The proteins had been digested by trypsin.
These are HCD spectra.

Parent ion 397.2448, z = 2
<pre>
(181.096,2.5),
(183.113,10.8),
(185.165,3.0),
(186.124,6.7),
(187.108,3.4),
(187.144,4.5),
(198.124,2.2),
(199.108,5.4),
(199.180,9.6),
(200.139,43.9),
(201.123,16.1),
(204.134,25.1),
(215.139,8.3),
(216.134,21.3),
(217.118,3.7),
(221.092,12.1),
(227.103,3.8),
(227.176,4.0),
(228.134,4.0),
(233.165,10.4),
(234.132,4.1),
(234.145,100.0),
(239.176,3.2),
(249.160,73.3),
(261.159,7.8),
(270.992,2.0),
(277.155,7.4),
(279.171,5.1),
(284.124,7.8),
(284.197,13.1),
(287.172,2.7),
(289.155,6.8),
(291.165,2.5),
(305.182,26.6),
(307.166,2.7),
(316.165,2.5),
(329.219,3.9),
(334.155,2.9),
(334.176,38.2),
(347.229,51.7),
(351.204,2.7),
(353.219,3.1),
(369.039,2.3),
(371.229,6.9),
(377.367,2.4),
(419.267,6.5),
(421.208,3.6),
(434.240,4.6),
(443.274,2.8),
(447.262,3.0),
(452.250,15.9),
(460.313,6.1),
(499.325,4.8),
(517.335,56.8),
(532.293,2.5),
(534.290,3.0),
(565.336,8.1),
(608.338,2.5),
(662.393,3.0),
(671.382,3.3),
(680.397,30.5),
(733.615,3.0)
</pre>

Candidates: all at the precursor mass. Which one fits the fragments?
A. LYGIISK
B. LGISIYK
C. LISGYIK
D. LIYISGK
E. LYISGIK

Answer A: LYGIISK.

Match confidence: confident
Fragment matches:
ion	m/z
y(2)	234.15
y(3)	347.23
y(4)	460.31
y(5)	517.34
y(6)	680.40
b(2)	277.16
b(3)	334.18
b(4)	447.26
y(2)-H2O	216.13
y(2)-NH3	217.12
y(3)-H2O	329.22
y(5)-H2O	499.33
y(6)-H2O	662.39
b(3)-H2O	316.17
a(2)	249.16
a(4)	419.27
internal IS-H2O	183.11
internal II-CO	199.18
internal IS	201.12
internal YG	221.09
internal II	227.18
internal GII	284.20
internal GIIS	371.23